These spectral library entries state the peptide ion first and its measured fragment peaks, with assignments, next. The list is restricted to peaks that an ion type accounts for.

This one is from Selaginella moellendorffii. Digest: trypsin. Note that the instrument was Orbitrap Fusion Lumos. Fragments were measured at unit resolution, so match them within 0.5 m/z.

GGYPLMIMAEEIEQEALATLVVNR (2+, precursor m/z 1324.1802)
<peaks>
701.6 | 88 <y6>
772.7 | 100 <y7>
773.7 | 33 <y7 M+1>
885.7 | 38 <y8>
956.9 | 48 <y9>
957.8 | 36 <y9 M+1>
1063.7 | 34 <b10>
1085.9 | 42 <y10>
1086.9 | 33 <y10 M+1>
1193.0 | 35 <b11>
1214.0 | 54 <y11>
1215.0 | 51 <y11 M+1>
1305.9 | 88 <b12>
1306.8 | 53 <b12 M+1>
1343.0 | 76 <y12>
1344.0 | 39 <y12 M+1>
1456.2 | 34 <y13>
1457.1 | 30 <y13 M+1>
1585.2 | 59 <y14>
1586.2 | 41 <y14 M+1>
1714.2 | 39 <y15>
1715.2 | 27 <y15 M+1>
1763.1 | 26 <b16>
1876.1 | 56 <b17>
1877.2 | 45 <b17 M+1>
1916.3 | 39 <y17>
1917.3 | 33 <y17 M+1>
1947.3 | 57 <b18>
1948.3 | 38 <b18 M+1>
</peaks>
P(correct): 99%

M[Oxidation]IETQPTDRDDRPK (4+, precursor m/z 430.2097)
<peaks>
233.1 | 3 <a2>
258.2 | 14 <y4²⁺>
261.3 | 3 <b2>
367.4 | 15 <y9³⁺>
394.0 | 8 <y6²⁺>
410.1 | 31 <y10³⁺>
491.4 | 8 <b4>
550.6 | 100 <y9²⁺>
602.6 | 26 <b10²⁺>
</peaks>
P(correct): 99%

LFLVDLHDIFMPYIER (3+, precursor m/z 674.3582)
<peaks>
339.4 | 15 <y5²⁺>
374.4 | 3 <b3>
534.0 | 5 <b9²⁺>
580.5 | 6 <y4>
581.5 | 2 <y4 M+1>
588.5 | 2 <b5>
607.7 | 21 <b10²⁺>
659.6 | 4 <y5-H2O>
717.7 | 5 <y11²⁺>
775.3 | 8 <y12²⁺>
808.7 | 11 <y6>
809.6 | 4 <y6 M+1>
824.8 | 48 <y13²⁺>
881.4 | 100 <y14²⁺>
953.8 | 3 <b8>
954.9 | 8 <y15²⁺>
955.7 | 15 <y7>
956.7 | 6 <y7 M+1>
1066.8 | 8 <b9>
1067.8 | 5 <b9 M+1>
1183.8 | 2 <y9>
1213.9 | 16 <b10>
1214.9 | 11 <b10 M+1>
1345.0 | 9 <b11>
1346.1 | 7 <b11 M+1>
</peaks>
P(correct): 99%